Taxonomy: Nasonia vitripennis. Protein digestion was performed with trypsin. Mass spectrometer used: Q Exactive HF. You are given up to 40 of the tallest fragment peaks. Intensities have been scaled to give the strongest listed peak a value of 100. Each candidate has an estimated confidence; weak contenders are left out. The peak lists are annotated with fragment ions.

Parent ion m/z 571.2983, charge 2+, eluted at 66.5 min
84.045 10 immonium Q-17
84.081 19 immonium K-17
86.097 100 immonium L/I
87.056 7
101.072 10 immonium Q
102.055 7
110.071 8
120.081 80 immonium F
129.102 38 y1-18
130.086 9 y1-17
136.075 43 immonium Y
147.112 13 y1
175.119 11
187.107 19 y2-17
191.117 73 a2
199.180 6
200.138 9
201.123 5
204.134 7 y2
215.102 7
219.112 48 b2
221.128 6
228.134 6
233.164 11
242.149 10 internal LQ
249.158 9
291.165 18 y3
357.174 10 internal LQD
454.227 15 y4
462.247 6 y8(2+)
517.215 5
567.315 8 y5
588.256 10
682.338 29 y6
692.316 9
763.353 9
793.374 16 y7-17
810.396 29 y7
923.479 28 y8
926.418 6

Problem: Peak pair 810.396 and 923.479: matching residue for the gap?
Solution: The gap equals 113.083 and corresponds to leucine or isoleucine (L/I), which has a residue mass of 113.084.

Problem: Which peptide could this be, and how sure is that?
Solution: AFLQDLYSGK [99%]